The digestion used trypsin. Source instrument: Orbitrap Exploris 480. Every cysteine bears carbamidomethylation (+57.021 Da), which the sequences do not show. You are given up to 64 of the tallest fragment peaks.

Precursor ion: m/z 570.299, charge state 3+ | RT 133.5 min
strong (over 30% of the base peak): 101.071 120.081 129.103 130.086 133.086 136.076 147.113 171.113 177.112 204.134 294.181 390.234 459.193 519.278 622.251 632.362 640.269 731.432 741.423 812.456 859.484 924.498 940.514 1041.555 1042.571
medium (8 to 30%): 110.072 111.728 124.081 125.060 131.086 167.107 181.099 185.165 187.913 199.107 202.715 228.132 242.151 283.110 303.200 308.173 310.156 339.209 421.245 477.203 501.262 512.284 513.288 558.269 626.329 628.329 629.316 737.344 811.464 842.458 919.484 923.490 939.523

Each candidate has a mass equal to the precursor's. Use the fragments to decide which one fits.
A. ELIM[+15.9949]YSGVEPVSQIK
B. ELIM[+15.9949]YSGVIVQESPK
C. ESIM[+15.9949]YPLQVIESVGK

Answer: C
Matched b and y ion counts: 1 for A, 1 for B and 10 for C.

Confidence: 99%
Annotated peaks:
  147.113 y1
  204.134 y2
  303.200 y3
  390.234 y4
  519.278 y5
  632.362 y6
  731.432 y7
  859.484 y8
  477.203 b4
  640.269 b5
  129.103 y1-H2O
  130.086 y1-NH3
  501.262 y5-H2O
  308.173 y6-NH3++
  842.458 y8-NH3
  421.245 y8-H2O++
  459.193 b4-H2O
  622.251 b5-H2O
  101.071 Q immonium
  136.076 Y immonium